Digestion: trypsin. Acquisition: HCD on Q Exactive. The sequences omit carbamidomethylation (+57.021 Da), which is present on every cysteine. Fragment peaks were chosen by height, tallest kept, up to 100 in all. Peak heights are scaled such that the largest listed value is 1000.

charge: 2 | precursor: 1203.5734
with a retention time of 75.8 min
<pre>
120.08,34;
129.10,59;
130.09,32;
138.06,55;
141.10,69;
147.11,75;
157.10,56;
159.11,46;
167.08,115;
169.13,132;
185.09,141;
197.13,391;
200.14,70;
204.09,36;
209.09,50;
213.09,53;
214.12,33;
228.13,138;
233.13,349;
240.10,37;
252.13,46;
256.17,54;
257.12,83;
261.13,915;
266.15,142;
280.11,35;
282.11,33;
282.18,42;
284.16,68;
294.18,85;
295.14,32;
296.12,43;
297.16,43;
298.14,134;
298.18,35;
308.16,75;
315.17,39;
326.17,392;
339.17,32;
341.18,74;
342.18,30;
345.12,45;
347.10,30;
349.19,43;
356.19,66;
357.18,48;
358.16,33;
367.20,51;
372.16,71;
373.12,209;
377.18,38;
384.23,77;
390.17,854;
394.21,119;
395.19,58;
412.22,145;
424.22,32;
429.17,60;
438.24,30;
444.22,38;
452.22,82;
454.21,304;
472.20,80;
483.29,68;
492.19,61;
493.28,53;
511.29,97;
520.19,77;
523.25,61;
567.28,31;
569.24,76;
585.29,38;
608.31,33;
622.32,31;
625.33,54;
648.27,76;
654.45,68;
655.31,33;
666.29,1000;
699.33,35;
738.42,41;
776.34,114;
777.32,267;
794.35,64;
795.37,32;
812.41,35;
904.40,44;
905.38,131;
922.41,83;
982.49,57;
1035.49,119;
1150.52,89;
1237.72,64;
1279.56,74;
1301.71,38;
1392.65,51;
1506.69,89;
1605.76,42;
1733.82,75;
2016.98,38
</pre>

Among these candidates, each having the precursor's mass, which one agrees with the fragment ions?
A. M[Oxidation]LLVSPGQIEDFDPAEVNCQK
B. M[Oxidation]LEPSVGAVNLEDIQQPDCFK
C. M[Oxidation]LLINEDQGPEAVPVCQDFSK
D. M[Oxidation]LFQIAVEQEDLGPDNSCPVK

M[Oxidation]LEPSVGAVNLEDIQQPDCFK, labeled B.

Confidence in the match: 0.99
Interpreted peaks:
ion	m/z
immonium F	120.08
y1-18	129.10
y1-17	130.09
y1	147.11
internal VG	157.10
internal PS-18	167.08
internal PS	185.09
b2-64	197.13
internal NL-28	200.14
internal PD	213.09
internal VN	214.12
internal NL	228.13
a2	233.13
internal QQ	257.12
b2	261.13
internal PSV-18	266.15
internal PSV	284.16
y2	294.18
internal SVGA	315.17
b3-64	326.17
internal NLE-18	339.17
internal PSVG	341.18
internal GAVN	342.18
internal NLE	357.18
internal LED	358.16
b3-18	372.16
internal PDC	373.12
b3	390.17
internal PSVGA	412.22
y3	454.21
internal NLED	472.20
internal PSVGAV	511.29
internal PDCF	520.19
y4	569.24
b6-18	655.31
y5	666.29
y6-18	776.34
y6-17	777.32
y6	794.35
y7-18	904.40
y7-17	905.38
y7	922.41
y8	1035.49
y9	1150.52
y10	1279.56
y11	1392.65
y12	1506.69
y13	1605.76
y15	1733.82
y18	2016.98